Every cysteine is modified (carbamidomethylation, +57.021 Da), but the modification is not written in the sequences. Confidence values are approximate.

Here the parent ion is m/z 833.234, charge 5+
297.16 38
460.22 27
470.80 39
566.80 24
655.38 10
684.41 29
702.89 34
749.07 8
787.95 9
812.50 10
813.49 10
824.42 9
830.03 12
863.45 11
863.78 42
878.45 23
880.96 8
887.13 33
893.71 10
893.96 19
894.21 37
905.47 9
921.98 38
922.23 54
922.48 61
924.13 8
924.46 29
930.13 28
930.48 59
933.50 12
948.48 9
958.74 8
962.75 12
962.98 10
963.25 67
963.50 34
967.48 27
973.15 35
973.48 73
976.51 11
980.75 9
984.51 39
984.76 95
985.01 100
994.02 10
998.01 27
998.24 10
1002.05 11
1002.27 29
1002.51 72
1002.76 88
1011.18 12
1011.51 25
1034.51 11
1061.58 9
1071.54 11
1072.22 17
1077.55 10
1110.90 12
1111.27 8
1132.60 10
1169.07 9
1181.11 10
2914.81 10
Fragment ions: y7 684.41 | y8 812.50 | y9^2+ 470.80 | y12^2+ 702.89 | y14^2+ 824.42 | y15^2+ 880.96 | y17^2+ 1002.05 | y19^3+ 749.07 | y22^3+ 863.45 | y23^3+ 887.13 | y24^3+ 930.13 | y25^3+ 973.15 | y27^3+ 1034.51 | b8 933.50 | b9 1061.58 | b10 1132.60 | b10^2+ 566.80 | b3-H2O 297.16 | b4-H2O 460.22 | b19-H2O^2+ 1071.54 | y25^3+ M+1 973.48
Candidates, best first:
1. (+43.01)-LASYLDKVQALEEANNDLENKIQDWYDKKGPAAIQK [0.90]
Modifications: carbamylation on the N-terminus | Matched intensity: 28% | Bond coverage: 15 of 35 | Source protein: Keratin, type I cytoskeletal 9 (KRT9, P35527) | Taxon: Homo sapiens | Observed mass: 4161.134 Da | Order not fixed by the main ion series: L1-V8, N15-D17, L18-E19, N20-K21, Q23-D24, W25-D27, G30-K36

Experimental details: The sample was prepared from Homo sapiens. Protein digestion was performed with trypsin. Fragmentation used: HCD.